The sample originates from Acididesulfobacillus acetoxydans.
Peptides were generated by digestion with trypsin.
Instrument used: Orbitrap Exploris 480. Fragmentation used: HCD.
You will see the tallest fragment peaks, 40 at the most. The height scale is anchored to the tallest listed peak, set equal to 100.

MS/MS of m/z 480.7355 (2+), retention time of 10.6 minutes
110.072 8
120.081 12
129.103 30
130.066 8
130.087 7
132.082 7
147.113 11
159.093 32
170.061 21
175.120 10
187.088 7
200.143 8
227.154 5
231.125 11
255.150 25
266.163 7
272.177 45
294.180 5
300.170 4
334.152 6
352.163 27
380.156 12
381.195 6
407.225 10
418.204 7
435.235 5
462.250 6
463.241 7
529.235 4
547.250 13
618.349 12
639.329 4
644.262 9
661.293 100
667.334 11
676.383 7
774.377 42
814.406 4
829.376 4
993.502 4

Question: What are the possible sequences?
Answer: {"WINENER": "99%"}

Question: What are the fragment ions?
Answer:
159.09 → Imm-W
175.12 → y1
272.18 → a2
300.17 → b2
418.20 → y3
529.24 → y4-H2O
547.25 → y4
644.26 → y5-NH3
661.29 → y5
774.38 → y6

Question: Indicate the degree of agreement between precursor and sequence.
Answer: theoretical_mz=480.7303; error=+10.8 ppm.